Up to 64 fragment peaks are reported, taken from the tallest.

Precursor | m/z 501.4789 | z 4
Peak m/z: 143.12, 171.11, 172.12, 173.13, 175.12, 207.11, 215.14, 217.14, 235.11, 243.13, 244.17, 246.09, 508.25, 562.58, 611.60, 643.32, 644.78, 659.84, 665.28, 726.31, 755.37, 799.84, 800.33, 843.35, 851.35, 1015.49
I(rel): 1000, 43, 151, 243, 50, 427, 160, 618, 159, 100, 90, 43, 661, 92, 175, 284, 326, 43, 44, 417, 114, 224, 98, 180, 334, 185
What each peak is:
143.12: a2
171.11: b2
175.12: y1
207.11: internal FS-CO
235.11: internal FS
508.25: b9++
562.58: y14+++
611.60: y15+++
644.78: y11++
665.28: y5
726.31: y12++
799.84: y13++
843.35: y14++
851.35: y7
1015.49: b9
First choice: GLFSFYKDGHGEC[+57.0215]C[+57.0215]GIR (confidence 0.99)
Modified residues: carbamidomethylation on C13 and carbamidomethylation on C14; Calculated mass: 2001.8826 Da; Share of listed intensity explained: 69%; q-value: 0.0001; Residues whose order the peaks leave open: G1-L2, K7-G9, G11-E12, C13-I16

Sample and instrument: Sample species: Pseudomonas putida KT2440. Sample details: strain: PaW85 (KT2440 isogenic); material: whole cells; genotype: truA deletion; medium: M9 glucose + casamino acids; time: mid-log phase. Protease for the digest: trypsin. The mass spectrometer was LTQ Orbitrap XL.